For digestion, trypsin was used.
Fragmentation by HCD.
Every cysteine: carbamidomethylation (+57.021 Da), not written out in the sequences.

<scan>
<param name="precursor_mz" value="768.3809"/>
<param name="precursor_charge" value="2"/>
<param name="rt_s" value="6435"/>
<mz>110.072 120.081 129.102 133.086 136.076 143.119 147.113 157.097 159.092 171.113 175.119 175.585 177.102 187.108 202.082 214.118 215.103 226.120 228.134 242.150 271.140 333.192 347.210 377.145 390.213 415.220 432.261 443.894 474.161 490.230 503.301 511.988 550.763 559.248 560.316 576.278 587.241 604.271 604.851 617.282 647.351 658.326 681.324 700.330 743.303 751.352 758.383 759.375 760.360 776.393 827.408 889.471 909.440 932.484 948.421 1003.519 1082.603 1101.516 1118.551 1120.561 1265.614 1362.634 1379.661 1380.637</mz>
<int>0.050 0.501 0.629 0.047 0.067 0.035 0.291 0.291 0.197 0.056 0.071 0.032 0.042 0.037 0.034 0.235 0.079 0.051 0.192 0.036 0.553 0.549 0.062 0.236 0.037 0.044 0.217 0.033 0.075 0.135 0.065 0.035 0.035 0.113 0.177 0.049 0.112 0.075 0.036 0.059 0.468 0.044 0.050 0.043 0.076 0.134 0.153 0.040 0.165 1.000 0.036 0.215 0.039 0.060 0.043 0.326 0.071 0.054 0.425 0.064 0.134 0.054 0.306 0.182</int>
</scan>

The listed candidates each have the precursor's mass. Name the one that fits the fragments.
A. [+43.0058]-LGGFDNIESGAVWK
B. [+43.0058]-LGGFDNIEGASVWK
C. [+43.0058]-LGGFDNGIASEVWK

A
Matching the b and y ions to the spectrum gives 16 for A, 14 for B and 11 for C.

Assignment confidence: confident
Ion assignments:
imm(F)	120.081
a1	129.102
internal-AV-CO	143.119
y1	147.113
b1	157.097
imm(W)	159.092
internal-AV	171.113
b2	214.118
internal-NI	228.134
b3	271.140
y2	333.192
internal-FDN	377.145
y3	432.261
internal-FDNI	490.230
y4	503.301
y5	560.316
y6	647.351
y13-H2O 2+	681.324
y7-H2O	758.383
precursor-H2O 2+	759.375
b7	760.360
y7	776.393
y8	889.471
y9	1003.519
y10-NH3	1101.516
y10	1118.551
y11	1265.614
y13-NH3	1362.634
y13	1379.661